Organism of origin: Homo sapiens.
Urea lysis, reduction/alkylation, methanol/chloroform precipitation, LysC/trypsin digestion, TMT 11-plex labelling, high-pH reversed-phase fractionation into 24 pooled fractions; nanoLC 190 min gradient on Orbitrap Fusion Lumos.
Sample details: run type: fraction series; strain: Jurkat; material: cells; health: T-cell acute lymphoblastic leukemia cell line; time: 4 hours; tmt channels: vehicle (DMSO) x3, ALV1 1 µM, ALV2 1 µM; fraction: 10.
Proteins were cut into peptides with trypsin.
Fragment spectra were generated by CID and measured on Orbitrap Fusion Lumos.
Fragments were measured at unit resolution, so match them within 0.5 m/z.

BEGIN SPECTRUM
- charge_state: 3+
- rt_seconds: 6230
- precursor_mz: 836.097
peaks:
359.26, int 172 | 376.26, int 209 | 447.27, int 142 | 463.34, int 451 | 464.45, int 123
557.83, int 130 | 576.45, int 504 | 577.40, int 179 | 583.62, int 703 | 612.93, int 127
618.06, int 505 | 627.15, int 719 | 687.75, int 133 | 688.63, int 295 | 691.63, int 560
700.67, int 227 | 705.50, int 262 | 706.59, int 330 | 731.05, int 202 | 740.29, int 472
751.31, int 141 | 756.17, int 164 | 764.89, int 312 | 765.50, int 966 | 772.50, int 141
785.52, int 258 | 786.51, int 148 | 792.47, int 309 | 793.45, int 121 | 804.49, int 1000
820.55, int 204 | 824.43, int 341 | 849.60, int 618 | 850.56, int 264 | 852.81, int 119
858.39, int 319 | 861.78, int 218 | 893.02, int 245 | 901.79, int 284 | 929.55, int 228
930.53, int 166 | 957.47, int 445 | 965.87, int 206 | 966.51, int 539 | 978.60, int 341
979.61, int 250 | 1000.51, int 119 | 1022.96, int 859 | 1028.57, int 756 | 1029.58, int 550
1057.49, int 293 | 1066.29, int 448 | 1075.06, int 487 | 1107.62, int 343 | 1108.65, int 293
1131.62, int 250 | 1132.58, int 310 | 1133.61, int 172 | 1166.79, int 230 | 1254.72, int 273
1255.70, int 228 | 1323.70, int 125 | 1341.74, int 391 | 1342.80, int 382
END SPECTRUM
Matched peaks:
1022.96	b17(2+)
1028.57	b8
627.15	b10(2+)
583.62	b9(2+)
849.60	y6
1029.58	b8 iso1
618.06	y15(3+) or b10-H2O(2+)
576.45	y3
740.29	y11(2+)
463.34	y2
1066.29	b18(2+)
1341.74	y10
1342.80	y10 iso1
1107.62	y8
978.60	y7
858.39	b14(2+)
764.89	b12(2+)
792.47	y5
1108.65	y8 iso1
901.79	b15(2+)
1254.72	y9
850.56	y6 iso1
705.50	y4
785.52	b5
979.61	y7 iso1
929.55	b7
1255.70	y9 iso1
700.67	b11(2+)
861.78	y14(2+)
376.26	y1
965.87	b16(2+)
820.55	b13-H2O(2+)
731.05	y11-H2O(2+)
577.40	y3 iso1
359.26	b1
930.53	b7 iso1
756.17	b12-H2O(2+)
786.51	b5 iso1
1323.70	y10-H2O
464.45	y2 iso1
793.45	y5 iso1
Proposed peptides:
1. [TMT6plex]-EPSLESGVHSFEEGSELSK[TMT6plex]: almost certain, 99%
Mods: a TMT 6/10/11-plex tag on the N-terminus and a TMT 6/10/11-plex tag on K19
Chemical formula: C103[13C]8H174N24[15N]2O39
Calculated mass: 2505.2641 Da
Matched intensity: 65%
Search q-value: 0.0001
Protein: Claspin (CLSPN, Q9HAW4)
Location: 251-269
Species: Homo sapiens